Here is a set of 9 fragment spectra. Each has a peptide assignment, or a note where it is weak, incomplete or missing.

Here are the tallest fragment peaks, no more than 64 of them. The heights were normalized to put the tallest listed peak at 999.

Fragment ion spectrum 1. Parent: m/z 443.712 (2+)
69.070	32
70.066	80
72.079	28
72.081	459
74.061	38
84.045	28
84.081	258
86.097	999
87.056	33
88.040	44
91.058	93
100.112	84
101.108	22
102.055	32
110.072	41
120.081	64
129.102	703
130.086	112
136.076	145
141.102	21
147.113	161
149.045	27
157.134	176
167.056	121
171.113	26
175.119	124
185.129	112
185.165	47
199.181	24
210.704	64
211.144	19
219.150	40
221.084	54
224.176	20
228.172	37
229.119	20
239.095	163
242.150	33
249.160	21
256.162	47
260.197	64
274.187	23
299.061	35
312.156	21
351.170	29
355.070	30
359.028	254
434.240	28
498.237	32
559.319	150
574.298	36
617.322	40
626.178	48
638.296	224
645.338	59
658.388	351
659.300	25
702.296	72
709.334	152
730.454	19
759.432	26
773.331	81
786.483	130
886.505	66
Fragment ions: 84.081 imm. K-NH3, 86.097 imm. L/I, 101.108 imm. K, 120.081 imm. F, 129.102 y1-H2O+, 130.086 y1-NH3+, 147.113 y1+, 157.134 a2+, 185.129 b2+, 242.150 b3+, 351.170 y3+, 434.240 y4-CH4SO+, 498.237 y4+, 638.296 y6-CH4SO+, 702.296 y6+, 709.334 y7-CH4SO+, 773.331 y7+
Best hit: IAGM(ox)FGM(ox)K 99%
Bonds covered: 6 of 7; Taxon: Nitrososphaera viennensis; Neutral mass: 885.409 Da; Order taken from the database: G6-M7

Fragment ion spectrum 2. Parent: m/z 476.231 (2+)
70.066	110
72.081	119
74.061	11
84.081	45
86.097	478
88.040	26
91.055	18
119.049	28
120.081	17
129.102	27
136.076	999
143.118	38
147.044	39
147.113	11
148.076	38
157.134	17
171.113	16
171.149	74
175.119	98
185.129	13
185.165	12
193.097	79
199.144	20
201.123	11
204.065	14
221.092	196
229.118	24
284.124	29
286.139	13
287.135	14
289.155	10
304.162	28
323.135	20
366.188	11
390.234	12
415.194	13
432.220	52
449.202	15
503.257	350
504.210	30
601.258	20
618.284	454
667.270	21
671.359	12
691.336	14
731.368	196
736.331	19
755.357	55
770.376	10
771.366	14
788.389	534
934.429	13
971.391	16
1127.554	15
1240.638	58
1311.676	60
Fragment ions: 86.097 imm. L/I, 88.040 imm. D, 136.076 imm. Y, 143.118 internal-GL-CO, 171.113 internal-GL, 175.119 y1+, 193.097 a2+, 201.123 internal-LD-CO, 221.092 b2+, 229.118 internal-LD, 286.139 internal-GLD, 287.135 y2-NH3+, 304.162 y2+, 366.188 y6++, 415.194 y3-NH3+, 432.220 y3+, 449.202 b4+, 503.257 y4+, 601.258 y5-NH3+, 618.284 y5+, 731.368 y6+, 770.376 y7-H2O+, 771.366 y7-NH3+, 788.389 y7+
Best hit: YGLDAQER 99%
Bonds covered: 7 of 7; Taxon: Nitrososphaera viennensis; Neutral mass: 950.447 Da; Order taken from the database: none

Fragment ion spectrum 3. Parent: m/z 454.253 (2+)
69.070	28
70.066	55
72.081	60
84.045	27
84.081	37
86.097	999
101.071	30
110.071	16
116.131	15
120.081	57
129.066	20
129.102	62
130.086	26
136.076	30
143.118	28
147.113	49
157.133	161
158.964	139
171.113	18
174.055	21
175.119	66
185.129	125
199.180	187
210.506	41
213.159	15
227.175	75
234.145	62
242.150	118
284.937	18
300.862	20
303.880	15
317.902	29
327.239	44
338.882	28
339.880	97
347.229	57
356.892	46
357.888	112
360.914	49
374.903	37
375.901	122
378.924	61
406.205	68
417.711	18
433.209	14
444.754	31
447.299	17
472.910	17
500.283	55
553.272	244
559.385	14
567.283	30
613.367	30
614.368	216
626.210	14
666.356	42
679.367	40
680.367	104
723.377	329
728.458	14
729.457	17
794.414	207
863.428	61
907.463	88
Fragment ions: 86.097 imm. L/I, 101.071 internal-AG-CO, 120.081 imm. F, 129.066 internal-AG, 143.118 internal-GL-CO, 157.133 a2+, 171.113 internal-GL, 175.119 y1+, 185.129 b2+, 242.150 b3+, 406.205 y4+, 553.272 y5+, 666.356 y6+, 723.377 y7+, 794.414 y8+
Best hit: IAGLFSSGR 99%
Bonds covered: 6 of 8; Taxon: Nitrososphaera viennensis; Neutral mass: 906.491 Da; Order taken from the database: S6-G8

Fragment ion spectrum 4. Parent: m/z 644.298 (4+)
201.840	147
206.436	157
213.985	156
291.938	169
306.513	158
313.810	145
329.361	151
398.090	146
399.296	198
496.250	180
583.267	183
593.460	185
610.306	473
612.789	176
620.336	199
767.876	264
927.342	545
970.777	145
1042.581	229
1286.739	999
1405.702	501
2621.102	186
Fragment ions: 496.250 y9++, 610.306 y11++, 620.336 y6+, 767.876 y14++, 927.342 b9+, 1405.702 y13+
Best hit: (pyro)-QNGDNKGDDIESVLDSHFGSSNKK 90%
Bonds covered: 6 of 23; Taxon: Nitrososphaera viennensis; Neutral mass: 2573.163 Da; Order taken from the database: Q1-D9, S12-V13, L14-D15, S16-F18, G19-K24

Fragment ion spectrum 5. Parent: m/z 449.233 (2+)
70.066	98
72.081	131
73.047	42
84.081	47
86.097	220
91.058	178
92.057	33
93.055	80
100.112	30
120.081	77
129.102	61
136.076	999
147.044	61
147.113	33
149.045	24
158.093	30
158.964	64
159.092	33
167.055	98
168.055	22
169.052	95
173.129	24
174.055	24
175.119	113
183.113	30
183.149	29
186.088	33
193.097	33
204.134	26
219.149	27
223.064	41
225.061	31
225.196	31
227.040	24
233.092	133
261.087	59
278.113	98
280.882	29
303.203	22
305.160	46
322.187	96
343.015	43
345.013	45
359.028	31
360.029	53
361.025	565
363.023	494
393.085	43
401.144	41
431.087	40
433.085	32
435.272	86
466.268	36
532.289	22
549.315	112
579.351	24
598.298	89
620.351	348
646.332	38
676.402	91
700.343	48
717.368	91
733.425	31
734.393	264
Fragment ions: 86.097 imm. L/I, 120.081 imm. F, 136.076 imm. Y, 158.093 y1-NH3+, 175.119 y1+, 186.088 internal-NA, 261.087 b2-NH3+, 278.113 b2+, 305.160 y2-NH3+, 322.187 y2+, 435.272 y3+, 532.289 y4-NH3+, 549.315 y4+, 620.351 y5+, 717.368 y6-NH3+, 734.393 y6+
Best hit: YNANIFR 99%
Bonds covered: 6 of 6; Taxon: Nitrososphaera viennensis; Neutral mass: 896.451 Da; Order taken from the database: none

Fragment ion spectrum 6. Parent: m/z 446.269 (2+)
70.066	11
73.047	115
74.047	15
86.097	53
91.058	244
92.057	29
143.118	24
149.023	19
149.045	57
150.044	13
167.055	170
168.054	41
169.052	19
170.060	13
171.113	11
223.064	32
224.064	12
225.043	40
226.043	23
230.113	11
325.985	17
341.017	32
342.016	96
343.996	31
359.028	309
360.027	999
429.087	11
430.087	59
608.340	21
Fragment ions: 86.097 imm. L/I, 143.118 a2+, 171.113 b2+, 608.340 y6+
Best hit: GLLGVAYAK 90%
Bonds covered: 2 of 8; Taxon: Nitrososphaera viennensis; Neutral mass: 890.523 Da; Order taken from the database: G1-L2, G4-K9

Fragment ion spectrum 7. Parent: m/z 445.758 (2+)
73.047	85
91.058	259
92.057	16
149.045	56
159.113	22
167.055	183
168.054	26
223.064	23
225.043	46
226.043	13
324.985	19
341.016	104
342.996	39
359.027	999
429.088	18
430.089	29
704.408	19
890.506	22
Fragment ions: 159.113 a2+, 704.408 y6+, 890.506 precursor+
Best hit: SVTAFLPR 60%
Neutral mass: 889.501 Da

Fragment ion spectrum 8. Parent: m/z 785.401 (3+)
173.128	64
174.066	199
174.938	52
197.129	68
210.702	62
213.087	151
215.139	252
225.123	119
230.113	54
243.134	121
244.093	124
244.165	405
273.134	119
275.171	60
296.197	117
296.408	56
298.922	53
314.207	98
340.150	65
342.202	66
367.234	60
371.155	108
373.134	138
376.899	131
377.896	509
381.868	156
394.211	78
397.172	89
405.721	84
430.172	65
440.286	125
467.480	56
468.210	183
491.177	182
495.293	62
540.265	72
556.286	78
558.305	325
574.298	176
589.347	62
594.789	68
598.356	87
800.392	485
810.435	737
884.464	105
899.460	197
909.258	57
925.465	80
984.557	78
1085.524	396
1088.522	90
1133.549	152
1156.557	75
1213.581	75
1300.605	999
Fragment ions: 173.128 a2+, 244.165 y2+, 296.197 b3-H2O+, 314.207 b3+, 371.155 internal-PDAS, 405.721 y8++, 440.286 y4+, 468.210 internal-PDASP, 491.177 internal-PDYD, 598.356 y6+, 810.435 y8+, 925.465 y9+, 1088.522 y10+, 1300.605 y12+
Best hit: ISILAGAATQGAPDYDPDASPVPK 90%
Bonds covered: 8 of 23; Taxon: Nitrososphaera viennensis; Neutral mass: 2353.181 Da; Order taken from the database: I1-I3, L4-A12, P13-D14, P17-D18, A19-S20, P21-V22, P23-K24

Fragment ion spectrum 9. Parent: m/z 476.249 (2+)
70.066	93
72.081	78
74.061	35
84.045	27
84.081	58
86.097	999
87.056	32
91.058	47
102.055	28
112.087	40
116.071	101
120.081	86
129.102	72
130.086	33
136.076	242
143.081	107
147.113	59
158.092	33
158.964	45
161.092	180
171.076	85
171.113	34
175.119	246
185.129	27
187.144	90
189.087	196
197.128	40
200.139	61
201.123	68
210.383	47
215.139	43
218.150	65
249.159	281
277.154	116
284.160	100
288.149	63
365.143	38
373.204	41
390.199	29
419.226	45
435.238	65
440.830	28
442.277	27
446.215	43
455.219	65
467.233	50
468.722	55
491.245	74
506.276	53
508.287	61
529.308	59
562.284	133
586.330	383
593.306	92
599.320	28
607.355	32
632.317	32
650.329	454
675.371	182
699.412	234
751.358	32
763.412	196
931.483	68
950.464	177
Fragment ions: 74.061 imm. T, 86.097 imm. L/I, 112.087 imm. R-NH3, 158.092 y1-NH3+, 161.092 a2+, 171.076 b2-H2O+, 171.113 internal-LG, 175.119 y1+, 185.129 internal-AL, 187.144 internal-TL-CO, 189.087 b2+, 197.128 internal-TL-H2O, 215.139 internal-TL, 284.160 b3-H2O+, 288.149 y5-H2O++, 373.204 y7-H2O++, 435.238 y3+, 442.277 y4-CH4SO+, 506.276 y4+, 529.308 y5-CH4SO+, 586.330 y6-CH4SO+, 593.306 y5+, 632.317 y6-H2O+, 650.329 y6+, 699.412 y7-CH4SO+, 763.412 y7+
Best hit: STLGSALM(ox)R 99%
Bonds covered: 6 of 8; Taxon: Nitrososphaera viennensis; Neutral mass: 950.483 Da; Order taken from the database: S1-T2, L7-M8

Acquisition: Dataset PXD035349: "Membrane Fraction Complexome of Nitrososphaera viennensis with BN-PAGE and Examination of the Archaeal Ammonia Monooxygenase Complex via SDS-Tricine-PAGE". Sample species: Nitrososphaera viennensis EN76. The enzyme used for digestion was trypsin. The mass spectrometer was Q Exactive HF. Where isotope peaks gave a fragment's charge, it was converted to its singly charged m/z.